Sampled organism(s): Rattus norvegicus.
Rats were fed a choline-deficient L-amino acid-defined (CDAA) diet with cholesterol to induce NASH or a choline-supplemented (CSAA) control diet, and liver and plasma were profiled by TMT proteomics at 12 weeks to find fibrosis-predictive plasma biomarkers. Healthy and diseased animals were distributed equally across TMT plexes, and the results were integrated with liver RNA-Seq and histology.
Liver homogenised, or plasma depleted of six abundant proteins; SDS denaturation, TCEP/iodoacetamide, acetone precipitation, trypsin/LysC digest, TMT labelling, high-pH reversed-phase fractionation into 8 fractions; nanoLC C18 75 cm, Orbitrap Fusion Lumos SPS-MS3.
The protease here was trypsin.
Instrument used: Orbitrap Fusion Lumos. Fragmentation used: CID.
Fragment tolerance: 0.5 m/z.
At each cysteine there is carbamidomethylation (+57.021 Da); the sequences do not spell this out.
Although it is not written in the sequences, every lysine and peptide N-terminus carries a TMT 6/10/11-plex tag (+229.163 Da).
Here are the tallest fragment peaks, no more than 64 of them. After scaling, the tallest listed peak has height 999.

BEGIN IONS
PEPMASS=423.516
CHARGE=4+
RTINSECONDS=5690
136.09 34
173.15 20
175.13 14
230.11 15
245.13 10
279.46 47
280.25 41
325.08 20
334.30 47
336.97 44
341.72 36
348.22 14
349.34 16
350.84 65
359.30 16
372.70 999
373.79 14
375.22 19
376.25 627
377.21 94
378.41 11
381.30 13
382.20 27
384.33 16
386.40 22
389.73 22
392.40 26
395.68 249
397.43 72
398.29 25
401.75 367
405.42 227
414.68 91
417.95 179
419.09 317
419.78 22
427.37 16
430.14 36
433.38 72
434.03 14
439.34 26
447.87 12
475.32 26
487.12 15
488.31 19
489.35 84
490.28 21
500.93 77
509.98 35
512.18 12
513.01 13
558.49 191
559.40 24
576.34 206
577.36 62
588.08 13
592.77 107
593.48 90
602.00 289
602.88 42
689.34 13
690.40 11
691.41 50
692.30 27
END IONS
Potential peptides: {"KIHYDSIK": 0.99}
Mods: only the fixed ones | Calculated monoisotopic mass: 1690.0386 Da | Matched intensity: 59% | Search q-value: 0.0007 | Species: Rattus norvegicus | Measured neutral mass: 1690.035 Da | Order not shown by the fragments: K1-Y4
Fragment matches: 136.09: immonium Y | 372.70: b5+++ | 376.25: y1 | 377.21: y1 13C | 401.75: b6+++ | 489.35: y2 | 490.28: y2 13C | 500.93: b4++ | 558.49: b5++ | 576.34: y3 | 577.36: y3 13C | 592.77: b6-H2O++ | 602.00: b6++ | 691.41: y4 | 692.30: y4 13C